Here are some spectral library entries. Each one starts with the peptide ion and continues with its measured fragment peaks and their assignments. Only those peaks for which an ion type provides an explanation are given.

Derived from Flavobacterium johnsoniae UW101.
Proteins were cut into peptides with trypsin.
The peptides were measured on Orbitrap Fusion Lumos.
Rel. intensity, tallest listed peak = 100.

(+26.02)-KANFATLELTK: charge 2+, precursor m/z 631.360
120.080 18 imm(F)
127.122 21 a1+
129.102 80 y1-H2O+
130.085 31 y1-NH3+
147.112 46 y1+
155.117 63 b1+
215.138 13 TL internal
226.154 15 b2+
230.150 15 y2-H2O+
248.160 70 y2+
361.244 27 y3+
541.276 14 b5-NH3+
558.304 26 b5+
622.353 19 precursor-H2O++
622.847 100 precursor-NH3++
642.325 16 b6-NH3+
659.350 26 b6+
704.417 22 y6+
772.433 23 b7+
775.453 29 y7+
884.450 27 b8-NH3+
901.475 59 b8+
922.523 23 y8+
1014.558 21 b9+
1036.564 50 y9+
1107.600 25 y10+
Chance of being right: 90%

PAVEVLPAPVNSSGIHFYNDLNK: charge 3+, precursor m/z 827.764
169.097 100 b2+
201.124 11 VE-CO internal
211.144 11 LP internal
229.118 40 VE internal
261.155 28 y2+
268.166 56 b3+
311.172 13 PVN internal
328.187 23 VEV internal
374.240 11 y3+
397.208 90 b4+
468.283 23 a5+
489.269 13 y4+
496.277 56 b5+
609.363 17 b6+
844.416 18 y15-NH3++
852.921 76 y15++
888.445 14 y16++
913.439 20 y7+
936.965 40 y17++
937.468 64 y17++ M+1
993.504 24 y18++
1050.501 34 y8+
1220.606 20 y10+
1307.630 15 y11+
1308.640 18 y11+ M+1
1704.830 14 y15+
Chance of being right: 99%